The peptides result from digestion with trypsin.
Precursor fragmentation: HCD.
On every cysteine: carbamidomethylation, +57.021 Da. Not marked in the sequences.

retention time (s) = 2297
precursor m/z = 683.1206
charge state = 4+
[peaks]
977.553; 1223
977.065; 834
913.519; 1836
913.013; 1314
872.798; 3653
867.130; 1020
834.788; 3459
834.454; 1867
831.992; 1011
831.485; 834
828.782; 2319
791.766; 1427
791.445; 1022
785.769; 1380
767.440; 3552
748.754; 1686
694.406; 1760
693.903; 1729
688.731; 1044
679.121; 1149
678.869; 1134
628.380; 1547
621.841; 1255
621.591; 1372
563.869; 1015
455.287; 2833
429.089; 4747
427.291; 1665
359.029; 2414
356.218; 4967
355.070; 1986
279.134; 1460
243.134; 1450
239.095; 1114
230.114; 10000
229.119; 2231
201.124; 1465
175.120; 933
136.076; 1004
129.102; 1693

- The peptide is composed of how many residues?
  It has 21 residues.

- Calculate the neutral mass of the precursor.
  2728.453 Da [(m/z − 1.00728) × 4].

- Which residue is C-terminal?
  R, arginine.

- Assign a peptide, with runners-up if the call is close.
  LDEQYQKYKFMELNLAQKKRR, probability 99%

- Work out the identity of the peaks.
  immonium Y (136.076), y1 (175.120), a2 (201.124), b2 (229.119), y9++ (563.869), y10++ (628.380), parent-NH3++++ (678.869), parent-NH3++++ iso1 (679.121), y11++ (693.903), y16+++ (694.406), y17+++ (748.754), y12++ (767.440), y18+++ (791.445), y13++ (831.485), y13++ iso1 (831.992), y19+++ (834.454), y19+++ iso1 (834.788), y20+++ (872.798), y14++ (913.013), y14++ iso1 (913.519), y15++ (977.065)

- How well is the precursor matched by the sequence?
  The computed m/z is 683.1193; the error is therefore +1.8 ppm.